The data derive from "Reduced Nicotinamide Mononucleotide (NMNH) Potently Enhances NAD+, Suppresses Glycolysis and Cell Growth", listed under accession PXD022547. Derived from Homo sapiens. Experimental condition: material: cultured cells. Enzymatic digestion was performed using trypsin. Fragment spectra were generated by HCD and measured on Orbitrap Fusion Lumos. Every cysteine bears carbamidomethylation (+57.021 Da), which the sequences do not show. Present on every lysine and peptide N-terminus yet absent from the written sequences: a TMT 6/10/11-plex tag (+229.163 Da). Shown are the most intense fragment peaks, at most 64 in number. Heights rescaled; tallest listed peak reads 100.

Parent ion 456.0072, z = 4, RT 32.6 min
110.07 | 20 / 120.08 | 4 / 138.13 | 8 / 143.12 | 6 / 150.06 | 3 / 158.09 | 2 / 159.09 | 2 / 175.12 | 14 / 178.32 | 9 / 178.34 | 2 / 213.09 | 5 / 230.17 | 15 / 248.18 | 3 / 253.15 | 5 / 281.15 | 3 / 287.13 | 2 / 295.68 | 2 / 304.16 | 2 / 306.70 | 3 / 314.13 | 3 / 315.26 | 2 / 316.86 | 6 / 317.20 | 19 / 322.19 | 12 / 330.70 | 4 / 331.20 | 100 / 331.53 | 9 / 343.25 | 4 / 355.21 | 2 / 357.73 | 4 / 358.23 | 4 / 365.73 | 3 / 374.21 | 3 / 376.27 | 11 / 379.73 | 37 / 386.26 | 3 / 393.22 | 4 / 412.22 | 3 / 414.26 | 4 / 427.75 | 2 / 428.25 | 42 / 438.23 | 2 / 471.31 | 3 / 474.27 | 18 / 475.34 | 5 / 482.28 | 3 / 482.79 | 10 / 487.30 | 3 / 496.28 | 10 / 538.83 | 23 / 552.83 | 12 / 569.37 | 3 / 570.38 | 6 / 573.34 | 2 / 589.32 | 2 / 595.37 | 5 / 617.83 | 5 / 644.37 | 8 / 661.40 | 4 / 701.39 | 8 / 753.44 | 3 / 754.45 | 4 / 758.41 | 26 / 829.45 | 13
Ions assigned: 175.12: y1, 304.16: y2, 474.27: y4, 644.37: y6, 701.39: y7, 758.41: y8, 829.45: y9, 295.68: b3^2+, 661.40: b4, 331.20: b4^2+, 379.73: b5^2+, 428.25: b6^2+, 331.53: b7^3+, 355.21: b8^3+, 374.21: b9^3+, 589.32: b10^2+, 393.22: b10^3+, 617.83: b11^2+, 412.22: b11^3+, 158.09: y1-17, 287.13: y2-17, 573.34: b3-17, 322.19: b4-18^2+, 110.07: immonium H, 120.08: immonium F, 230.17: tag ion
Best candidate: RFGAPPHAGGGIGLER
How sure: 99%
Mods: only the fixed ones; Formula: C78[13C]4H130N25[15N]O21; Share of listed intensity explained: 63%; From protein: Aspartate--tRNA ligase, cytoplasmic (DARS1, P14868); Residues: 460-475; Organism: Homo sapiens; Observed mass: 1820.000 Da; Specificity: one end was not made by the enzyme